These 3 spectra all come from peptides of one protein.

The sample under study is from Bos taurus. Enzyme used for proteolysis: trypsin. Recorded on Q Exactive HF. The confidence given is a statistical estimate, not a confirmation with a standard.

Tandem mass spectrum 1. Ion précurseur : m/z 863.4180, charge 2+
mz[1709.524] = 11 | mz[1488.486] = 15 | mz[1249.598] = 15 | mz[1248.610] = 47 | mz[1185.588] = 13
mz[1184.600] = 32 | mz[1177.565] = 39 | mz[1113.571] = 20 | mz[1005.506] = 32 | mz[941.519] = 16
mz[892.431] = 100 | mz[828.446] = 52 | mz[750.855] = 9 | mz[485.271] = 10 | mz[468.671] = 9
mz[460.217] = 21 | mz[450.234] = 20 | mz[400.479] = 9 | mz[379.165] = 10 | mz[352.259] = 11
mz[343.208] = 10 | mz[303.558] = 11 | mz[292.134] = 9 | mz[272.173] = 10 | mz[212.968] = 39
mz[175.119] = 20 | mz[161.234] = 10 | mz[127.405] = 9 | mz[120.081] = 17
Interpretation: FGSSVAGDIPTGFM[Oxidation]APR
Confidence: secure, 99%
Competing matches: none found
Explained peaks:
ion	m/z
F immonium	120.081
y1+	175.119
y2+	272.173
b3+	292.134
y3+	343.208
b4+	379.165
b5-H2O+	460.217
y8+	892.431
y9-CH4SO+	941.519
y9+	1005.506
y11-CH4SO+	1113.571
y11+	1177.565
y12-CH4SO+	1184.600
y12+	1248.610

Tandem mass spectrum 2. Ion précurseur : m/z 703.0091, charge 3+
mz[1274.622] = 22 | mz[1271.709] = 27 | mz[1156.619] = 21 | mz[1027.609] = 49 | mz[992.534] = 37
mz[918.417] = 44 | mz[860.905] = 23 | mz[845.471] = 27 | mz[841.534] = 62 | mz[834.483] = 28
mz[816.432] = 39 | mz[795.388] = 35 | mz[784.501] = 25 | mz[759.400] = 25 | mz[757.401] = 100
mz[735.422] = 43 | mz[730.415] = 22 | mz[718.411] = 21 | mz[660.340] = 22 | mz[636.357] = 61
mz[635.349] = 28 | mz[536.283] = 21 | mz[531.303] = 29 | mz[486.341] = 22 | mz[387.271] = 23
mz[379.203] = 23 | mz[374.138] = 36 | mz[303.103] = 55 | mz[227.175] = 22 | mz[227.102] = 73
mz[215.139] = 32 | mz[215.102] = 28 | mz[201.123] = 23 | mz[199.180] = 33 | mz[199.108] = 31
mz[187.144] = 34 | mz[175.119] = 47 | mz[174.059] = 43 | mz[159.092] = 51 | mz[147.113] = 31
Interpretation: [Acetyl]-MEASPEYTEWGGQLVLVR
Confidence: secure, 99%
Competing matches: none found
Explained peaks:
ion	m/z
W immonium	159.092
b1+	174.059
y1+	175.119
b2+	303.103
b3+	374.138
y3+	387.271
y4+	486.341
y7+	784.501
y8+	841.534
y9+	1027.609

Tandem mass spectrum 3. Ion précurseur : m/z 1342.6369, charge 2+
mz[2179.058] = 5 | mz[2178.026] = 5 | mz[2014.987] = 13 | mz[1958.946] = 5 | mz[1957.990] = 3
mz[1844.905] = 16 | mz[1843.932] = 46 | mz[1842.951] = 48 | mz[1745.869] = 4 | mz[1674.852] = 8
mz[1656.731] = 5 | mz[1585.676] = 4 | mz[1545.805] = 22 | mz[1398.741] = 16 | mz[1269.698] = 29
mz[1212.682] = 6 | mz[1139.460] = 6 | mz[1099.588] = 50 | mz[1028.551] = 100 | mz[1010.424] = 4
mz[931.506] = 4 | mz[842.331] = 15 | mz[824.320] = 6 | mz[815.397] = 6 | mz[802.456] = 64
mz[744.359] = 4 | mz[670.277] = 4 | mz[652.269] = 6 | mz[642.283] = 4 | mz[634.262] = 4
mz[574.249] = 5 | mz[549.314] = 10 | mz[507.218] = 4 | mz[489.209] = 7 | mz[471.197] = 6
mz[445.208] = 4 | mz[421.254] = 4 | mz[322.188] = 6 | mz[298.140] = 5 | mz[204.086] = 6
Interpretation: AGGSSFYGDPAEFEGLAPEPGVQVFR
Confidence: secure, 99%
Competing matches: none found
Explained peaks:
ion	m/z
internal PAE	298.140
y2+	322.188
y3+	421.254
internal PAEF	445.208
b6-H2O+	489.209
b6+	507.218
y4+	549.314
internal PAEFE	574.249
b7-H2O+	652.269
b7+	670.277
y7+	802.456
b9-H2O+	824.320
b9+	842.331
y8+	931.506
b11+	1010.424
y9+	1028.551
y10+	1099.588
b12+	1139.460
y11+	1212.682
y12+	1269.698
y13+	1398.741
y14+	1545.805
b16+	1585.676
b17+	1656.731
y15+	1674.852
y16+	1745.869
y17+	1842.951
y18+	1957.990
y19+	2014.987
y20+	2178.026

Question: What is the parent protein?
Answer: Solute carrier family 26 member 1 (SLC26A1, A0A3Q1M3P2).

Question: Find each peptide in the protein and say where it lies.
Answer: MEASPEYTEWGGQLVLVR (140-157), FGSSVAGDIPTGFMAPR (459-475), AGGSSFYGDPAEFEGLAPEPGVQVFR (660-685).

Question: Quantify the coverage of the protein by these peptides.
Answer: They account for 61 of the protein's 845 residues (7%).